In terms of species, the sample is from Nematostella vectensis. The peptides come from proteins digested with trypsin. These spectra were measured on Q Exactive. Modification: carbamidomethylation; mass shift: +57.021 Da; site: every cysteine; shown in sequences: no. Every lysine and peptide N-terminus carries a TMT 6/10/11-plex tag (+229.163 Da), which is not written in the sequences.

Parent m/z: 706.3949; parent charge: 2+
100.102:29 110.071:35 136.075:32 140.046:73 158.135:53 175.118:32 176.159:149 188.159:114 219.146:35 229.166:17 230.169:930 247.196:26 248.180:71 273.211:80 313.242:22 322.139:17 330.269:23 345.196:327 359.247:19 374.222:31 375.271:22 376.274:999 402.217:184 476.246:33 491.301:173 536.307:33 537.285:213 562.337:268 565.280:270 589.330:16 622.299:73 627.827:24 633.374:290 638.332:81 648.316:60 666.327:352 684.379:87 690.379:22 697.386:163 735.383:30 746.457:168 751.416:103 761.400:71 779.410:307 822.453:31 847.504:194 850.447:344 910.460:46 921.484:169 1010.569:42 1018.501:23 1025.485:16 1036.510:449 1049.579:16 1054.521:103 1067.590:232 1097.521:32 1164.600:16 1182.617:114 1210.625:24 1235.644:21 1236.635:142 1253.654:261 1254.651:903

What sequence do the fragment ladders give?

In neutral form, the 2+ precursor at m/z 706.3949 has a mass of 1410.775 Da.

Beginning at water plus a proton (19.018), read the y ions from the C-terminus:
y1 376.274: +357.256 = K(+229.16)
y2 491.301: +115.027 = D
y3 562.337: +71.036 = A
y4 633.374: +71.037 = A
y5 746.457: +113.083 = L/I
y6 847.504: +101.047 = T
y7 1010.569: +163.065 = Y
y8 1067.590: +57.021 = G
Difference between MH+ and the last y ion: 344.19 = D with the terminal +229.16

b series | from N-terminus | start H+ (1.007):
b1 345.196: +344.189 = D with the terminal +229.16
b2 402.217: +57.021 = G
b3 565.280: +163.063 = Y
b4 666.327: +101.047 = T
b5 779.410: +113.083 = L/I
b6 850.447: +71.037 = A
b7 921.484: +71.037 = A
b8 1036.510: +115.026 = D
Delta mass, final b ion to full peptide (MH+ minus water): 357.26 = K(+229.16)

The peptide in the match is DGYTLAADK, at 1410.776 Da by calculation. Telling L from I takes more than these masses.

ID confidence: 0.99
Fragment ions: 376.27: y1, 491.30: y2, 562.34: y3, 633.37: y4, 746.46: y5, 847.50: y6, 1010.57: y7, 1067.59: y8, 345.20: b1, 402.22: b2, 565.28: b3, 666.33: b4, 779.41: b5, 850.45: b6, 921.48: b7, 1036.51: b8, 359.25: y1-NH3, 1049.58: y8-H2O, 648.32: b4-H2O, 761.40: b5-H2O, 1018.50: b8-H2O, 374.22: a2, 537.29: a3, 638.33: a4, 751.42: a5, 822.45: a6, 697.39: prec-H2O^2+, 322.14: GYT internal, 136.08: immonium Y, 230.17: cleaved tag